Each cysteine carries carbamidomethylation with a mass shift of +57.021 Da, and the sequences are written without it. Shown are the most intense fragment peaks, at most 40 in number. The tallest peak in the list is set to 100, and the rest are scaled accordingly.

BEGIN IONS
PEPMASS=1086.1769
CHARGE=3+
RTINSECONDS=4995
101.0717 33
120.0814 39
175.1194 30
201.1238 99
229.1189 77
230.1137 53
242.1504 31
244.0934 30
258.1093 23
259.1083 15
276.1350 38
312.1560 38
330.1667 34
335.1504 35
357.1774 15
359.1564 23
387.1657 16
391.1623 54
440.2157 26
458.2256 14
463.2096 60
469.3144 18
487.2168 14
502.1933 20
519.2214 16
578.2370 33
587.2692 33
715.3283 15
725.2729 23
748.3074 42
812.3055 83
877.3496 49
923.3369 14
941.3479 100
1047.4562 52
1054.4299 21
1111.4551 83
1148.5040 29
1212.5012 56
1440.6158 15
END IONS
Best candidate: DLTQEQTEK(+114.04)LLQFQDLTGIESM(+15.99)DQCR - 0.99
Modifications: a diglycine remnant of ubiquitin on K9 and oxidation on M22
Elemental formula: C134H218N38O52S2
Precursor mass error: +2.0 ppm
Intensity explained: 97%
Precursor neutral mass: 3255.509 Da
Order taken from the database: D1-L2, T7-Q14, D15-L16
Explained peaks: 941.3479 -> y7 | 201.1238 -> a2 | 812.3055 -> y6 | 1111.4551 -> y9 | 229.1189 -> b2 | 463.2096 -> y3 | 1212.5012 -> y10 | 391.1623 -> internal FQD | 230.1137 -> internal TQ | 1047.4562 -> y9-CH4SO | 877.3496 -> y7-CH4SO | 748.3074 -> y6-CH4SO | 120.0814 -> F immonium | 276.1350 -> internal QF | 312.1560 -> b3-H2O | 335.1504 -> y2 | 330.1667 -> b3 | 101.0717 -> Q immonium | 578.2370 -> y4 | 587.2692 -> b5 | 242.1504 -> internal LQ | 175.1194 -> y1 | 244.0934 -> internal QD | 1148.5040 -> y10-CH4SO | 440.2157 -> b4-H2O | 359.1564 -> internal TQE | 725.2729 -> y5 | 258.1093 -> internal QE | 1054.4299 -> y8 | 469.3144 -> internal K(+114.04)LL | 519.2214 -> internal QFQD | 1440.6158 -> y12 | 357.1774 -> internal QDL | 715.3283 -> b6 | 458.2256 -> b4 | 923.3369 -> y7-H2O | 487.2168 -> internal TQEQ

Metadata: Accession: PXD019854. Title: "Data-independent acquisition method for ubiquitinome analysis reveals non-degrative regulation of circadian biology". organism=Homo sapiens. Sample details: strain: U2OS; material: cells; treatment: MG132 (proteasome inhibitor); dose: 10 µM; time: 4 h; medium: DMEM with 10% fetal bovine serum; extract: diGly (K-ε-GG) antibody enrichment; fraction: pool P1. Proteins were proteolysed with trypsin. Setup: Q Exactive, HCD.